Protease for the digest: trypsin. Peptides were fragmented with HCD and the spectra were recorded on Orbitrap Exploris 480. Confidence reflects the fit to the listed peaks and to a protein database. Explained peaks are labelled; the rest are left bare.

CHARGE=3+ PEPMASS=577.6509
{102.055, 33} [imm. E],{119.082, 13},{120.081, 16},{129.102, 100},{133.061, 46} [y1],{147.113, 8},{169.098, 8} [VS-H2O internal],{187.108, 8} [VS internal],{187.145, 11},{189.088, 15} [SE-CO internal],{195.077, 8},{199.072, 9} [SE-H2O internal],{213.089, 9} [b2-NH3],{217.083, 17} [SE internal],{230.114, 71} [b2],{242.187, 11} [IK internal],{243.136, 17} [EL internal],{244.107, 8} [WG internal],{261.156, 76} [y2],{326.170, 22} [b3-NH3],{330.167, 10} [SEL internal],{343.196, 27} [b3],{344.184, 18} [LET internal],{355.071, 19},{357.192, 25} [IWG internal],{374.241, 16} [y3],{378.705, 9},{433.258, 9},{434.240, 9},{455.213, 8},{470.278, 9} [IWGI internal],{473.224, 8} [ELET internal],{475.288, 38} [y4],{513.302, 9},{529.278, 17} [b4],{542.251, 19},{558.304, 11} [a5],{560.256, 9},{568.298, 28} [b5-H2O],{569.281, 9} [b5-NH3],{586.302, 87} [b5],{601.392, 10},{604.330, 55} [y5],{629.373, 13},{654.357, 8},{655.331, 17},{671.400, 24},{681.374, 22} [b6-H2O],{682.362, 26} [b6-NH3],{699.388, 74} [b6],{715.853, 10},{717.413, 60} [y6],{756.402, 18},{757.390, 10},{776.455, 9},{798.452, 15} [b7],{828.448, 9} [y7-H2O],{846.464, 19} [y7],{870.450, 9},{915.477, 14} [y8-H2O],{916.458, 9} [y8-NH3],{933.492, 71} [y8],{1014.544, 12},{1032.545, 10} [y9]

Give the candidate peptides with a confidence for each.
1. TQIWGIVSELETIKN (prob. 99%)

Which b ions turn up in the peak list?
b2, b3, b4, b5, b6 and b7.